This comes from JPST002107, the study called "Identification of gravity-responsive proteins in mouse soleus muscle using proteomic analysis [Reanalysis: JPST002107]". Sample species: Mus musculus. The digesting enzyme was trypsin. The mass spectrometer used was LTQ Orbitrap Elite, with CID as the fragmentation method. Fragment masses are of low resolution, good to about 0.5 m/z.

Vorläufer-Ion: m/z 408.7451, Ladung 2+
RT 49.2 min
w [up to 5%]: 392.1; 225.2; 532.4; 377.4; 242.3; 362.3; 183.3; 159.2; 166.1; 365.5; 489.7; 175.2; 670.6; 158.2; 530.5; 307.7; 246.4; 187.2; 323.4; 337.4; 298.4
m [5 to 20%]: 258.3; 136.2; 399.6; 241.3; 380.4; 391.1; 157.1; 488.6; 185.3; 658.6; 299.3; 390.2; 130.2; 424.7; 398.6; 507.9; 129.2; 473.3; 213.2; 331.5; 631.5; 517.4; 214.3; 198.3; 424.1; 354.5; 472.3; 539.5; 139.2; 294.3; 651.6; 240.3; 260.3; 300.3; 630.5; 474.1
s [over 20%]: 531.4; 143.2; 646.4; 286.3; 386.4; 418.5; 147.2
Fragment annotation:
147.2: y1
260.3: y2
331.5: y3
418.5: y4
531.4: y5
646.4: y6
286.3: b2
670.6: b6
129.2: y1-H2O
130.2: y1-NH3
539.5: b5-H2O
143.2: a1
258.3: a2
532.4: y5 iso1
Proposed peptide: (cam)-IDLSAIK (confidence 90%)
PTMs: carbamidomethylation on the N-terminus; Calculated monoisotopic mass: 815.4753 Da; Intensity explained: 53%; Neutral mass: 815.476 Da; Residues the ladder does not order: none